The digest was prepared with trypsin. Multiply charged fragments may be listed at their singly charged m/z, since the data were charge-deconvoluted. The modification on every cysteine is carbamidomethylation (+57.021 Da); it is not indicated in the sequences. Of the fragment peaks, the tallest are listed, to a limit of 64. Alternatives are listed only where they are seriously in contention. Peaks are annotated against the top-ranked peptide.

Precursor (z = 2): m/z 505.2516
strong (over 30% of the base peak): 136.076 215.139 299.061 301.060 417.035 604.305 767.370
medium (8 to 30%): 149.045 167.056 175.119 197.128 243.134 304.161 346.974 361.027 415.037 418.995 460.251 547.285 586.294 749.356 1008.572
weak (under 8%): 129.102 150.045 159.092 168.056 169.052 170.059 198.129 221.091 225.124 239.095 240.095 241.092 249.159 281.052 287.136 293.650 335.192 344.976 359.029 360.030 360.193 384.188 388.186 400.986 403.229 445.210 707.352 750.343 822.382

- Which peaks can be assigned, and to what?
  175.12 [y_1+ +R], 304.16 [y_2+ +E], 403.23 [y_3+ +V], 460.25 [y_4+ +G], 547.29 [y_5+ +S], 604.31 [y_6+ +G], 767.37 [y_7+ +Y], 384.19 [y_7++], 243.13 [b_2+ +EL], 287.14 [y_2-NH3+], 586.29 [y_6-H2O+], 293.65 [y_6-H2O++], 749.36 [y_7-H2O+], 750.34 [y_7-NH3+], 225.12 [b_2-H2O+], 388.19 [b_3-H2O+], 445.21 [b_4-H2O+], 215.14 [a_2+], 221.09 [internal YG], 136.08 [Imm-Y]

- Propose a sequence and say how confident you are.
  - ELYGSGVER, 0.99

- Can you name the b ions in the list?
  b2.

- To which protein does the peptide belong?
  Replication factor C subunit 3 (LOC118276101, A0A2H1VET7, Spodoptera frugiperda), residues 58 to 66; the same sequence is also encoded elsewhere (other genes: 1).